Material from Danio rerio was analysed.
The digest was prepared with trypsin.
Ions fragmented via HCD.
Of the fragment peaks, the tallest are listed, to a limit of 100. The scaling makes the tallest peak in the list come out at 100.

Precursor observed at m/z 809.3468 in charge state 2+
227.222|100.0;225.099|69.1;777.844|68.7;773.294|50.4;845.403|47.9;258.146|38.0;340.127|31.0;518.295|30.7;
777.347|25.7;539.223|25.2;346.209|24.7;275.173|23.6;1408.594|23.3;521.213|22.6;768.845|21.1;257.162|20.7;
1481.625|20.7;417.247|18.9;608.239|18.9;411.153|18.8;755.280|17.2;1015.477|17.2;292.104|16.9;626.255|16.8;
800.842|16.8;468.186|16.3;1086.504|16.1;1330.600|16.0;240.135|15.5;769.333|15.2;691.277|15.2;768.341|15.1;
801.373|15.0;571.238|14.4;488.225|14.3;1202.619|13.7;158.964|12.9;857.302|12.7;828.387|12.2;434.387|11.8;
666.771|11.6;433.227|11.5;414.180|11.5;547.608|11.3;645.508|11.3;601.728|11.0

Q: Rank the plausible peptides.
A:
  HSDQASM(ox)PDDTAAQK 99%

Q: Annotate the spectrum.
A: b2 (225.099), b7 (773.294), y8 (845.403), y2-NH3 (258.146), b3 (340.127), y5 (518.295), p-CH4SO++ (777.347), b5 (539.223), y3 (346.209), y2 (275.173), b5-H2O (521.213), y2-H2O (257.162), y4 (417.247), b6-H2O (608.239), b7-H2O (755.280), y10-CH4SO (1015.477), b6 (626.255), p-NH3++ (800.842), b4 (468.186), y11-CH4SO (1086.504), int PDDTAA (571.238)

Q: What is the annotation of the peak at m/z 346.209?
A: Peak at m/z 346.209, assigned y3: the last 3 residues (AQK), charge 1+.

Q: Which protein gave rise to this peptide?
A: Myosin-9 isoform X1 (myh9b, A0AC58J082), residues 364 to 378.

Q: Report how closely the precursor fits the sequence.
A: Against the calculated m/z of 809.3441, the error is +3.3 ppm.